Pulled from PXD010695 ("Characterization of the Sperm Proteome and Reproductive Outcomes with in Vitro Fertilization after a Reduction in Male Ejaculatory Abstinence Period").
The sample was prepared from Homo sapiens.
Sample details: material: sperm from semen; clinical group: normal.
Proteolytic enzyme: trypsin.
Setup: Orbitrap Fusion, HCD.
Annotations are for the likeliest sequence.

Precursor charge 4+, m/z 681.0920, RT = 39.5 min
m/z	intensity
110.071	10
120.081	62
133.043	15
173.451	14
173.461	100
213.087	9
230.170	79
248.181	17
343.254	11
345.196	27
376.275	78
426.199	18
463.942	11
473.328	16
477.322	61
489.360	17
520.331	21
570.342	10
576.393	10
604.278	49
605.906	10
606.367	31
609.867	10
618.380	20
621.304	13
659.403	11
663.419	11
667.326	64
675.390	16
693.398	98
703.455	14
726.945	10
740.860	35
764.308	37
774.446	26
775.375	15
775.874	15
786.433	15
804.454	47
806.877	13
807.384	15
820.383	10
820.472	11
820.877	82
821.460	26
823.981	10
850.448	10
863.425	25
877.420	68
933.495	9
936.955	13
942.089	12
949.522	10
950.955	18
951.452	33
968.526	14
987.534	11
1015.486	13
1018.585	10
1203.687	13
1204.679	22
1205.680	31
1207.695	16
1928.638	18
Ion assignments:
mz,ion
376.275,y1
477.322,y2
606.367,y3
693.398,y4
821.460,y5
968.526,y6
345.196,b1
604.278,b4
764.308,b5
667.326,b8²⁺
740.860,b9²⁺
820.877,b10²⁺
877.420,b11²⁺
950.955,b12²⁺
675.390,y4-H2O
213.087,int. PD
570.342,int. PDK[TMT6plex]
120.081,immonium F
133.043,immonium C(cam)
230.170,intact tag
951.452,b12²⁺ isotope
Suggested sequence: [TMT6plex]-N[Deamidated]GSDC[Carbamidomethyl]PDK[TMT6plex]FC[Carbamidomethyl]LFQSETK[TMT6plex]
Probability correct: 0.99
Other candidates: none in contention
Molecular formula: C109[13C]12H188N25[15N]3O38S2
Error: -0.2 ppm
Bonds covered: 12 of 16
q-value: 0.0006
Source protein: Lactotransferrin (LTF, P02788)
Location: 642-658
Order taken from the database: G2-D4, P6-K8